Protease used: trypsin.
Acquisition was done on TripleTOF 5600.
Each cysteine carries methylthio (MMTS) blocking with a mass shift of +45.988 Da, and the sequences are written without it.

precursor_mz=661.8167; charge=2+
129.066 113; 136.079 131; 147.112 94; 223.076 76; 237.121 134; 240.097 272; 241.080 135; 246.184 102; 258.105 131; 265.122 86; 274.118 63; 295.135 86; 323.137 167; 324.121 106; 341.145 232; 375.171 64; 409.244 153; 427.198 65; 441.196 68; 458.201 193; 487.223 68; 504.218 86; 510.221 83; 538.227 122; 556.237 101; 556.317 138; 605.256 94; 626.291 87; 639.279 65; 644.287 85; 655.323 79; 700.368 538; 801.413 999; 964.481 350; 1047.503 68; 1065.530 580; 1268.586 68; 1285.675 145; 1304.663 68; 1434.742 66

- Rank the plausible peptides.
  EQTYTGSFYVK
Estimated probability: 99%

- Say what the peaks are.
  y1 (147.112); b2-H2O (240.097); b2-NH3 (241.080); y2 (246.184); b2 (258.105); b3-H2O (341.145); y3 (409.244); b4-H2O (504.218); y4 (556.317); b5-H2O (605.256); y6 (700.368); y7 (801.413); y8 (964.481); y9-H2O (1047.503); y9 (1065.530)

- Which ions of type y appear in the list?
  y1, y2, y3, y4, y6, y7, y8 and y9.

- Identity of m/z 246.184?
  m/z: 246.184 | Ion: y2 | Description: the last 2 residues (VK), charge 1+